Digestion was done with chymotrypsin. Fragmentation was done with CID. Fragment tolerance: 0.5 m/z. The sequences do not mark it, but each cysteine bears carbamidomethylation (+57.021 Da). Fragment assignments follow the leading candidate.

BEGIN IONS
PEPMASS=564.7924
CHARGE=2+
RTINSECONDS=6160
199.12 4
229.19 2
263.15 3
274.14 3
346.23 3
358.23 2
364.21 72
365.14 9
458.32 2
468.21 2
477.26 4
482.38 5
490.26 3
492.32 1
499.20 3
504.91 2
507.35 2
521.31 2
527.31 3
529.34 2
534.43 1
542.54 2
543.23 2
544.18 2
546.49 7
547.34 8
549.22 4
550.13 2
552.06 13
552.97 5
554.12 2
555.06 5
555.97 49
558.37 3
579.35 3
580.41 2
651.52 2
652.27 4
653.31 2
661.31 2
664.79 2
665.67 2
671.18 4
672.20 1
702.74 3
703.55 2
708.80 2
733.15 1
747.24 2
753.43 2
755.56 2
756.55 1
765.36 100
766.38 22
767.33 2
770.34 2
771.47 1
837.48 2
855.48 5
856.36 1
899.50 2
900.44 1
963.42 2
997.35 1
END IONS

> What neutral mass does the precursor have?
1127.570 Da, found by subtracting 1.00728 from the m/z and multiplying the difference by 2.

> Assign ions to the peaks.
364.21 y3+ +PTF, 477.26 y4+ +I, 855.48 y8+, 274.14 b2+ +IC, 652.27 b6+, 765.36 b7+ +I, 346.23 y3-H2O+, 837.48 y8-H2O+, 547.34 b5-H2O+, 555.97 parent-H2O++, 365.14 y3+ isotope, 653.31 b6+ isotope, 766.38 b7+ isotope, 856.36 y8+ isotope

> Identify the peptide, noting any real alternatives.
{"ICPPPSIPTF": 0.99}

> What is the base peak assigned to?
Peak m/z 765.36 -> b7+: the first 7 residues (ICPPPSI), charge 1+.

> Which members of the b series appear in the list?
b2, b6 and b7.

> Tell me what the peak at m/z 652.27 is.
The signal at m/z 652.27 is annotated b6+: the first 6 residues (ICPPPS), charge 1+.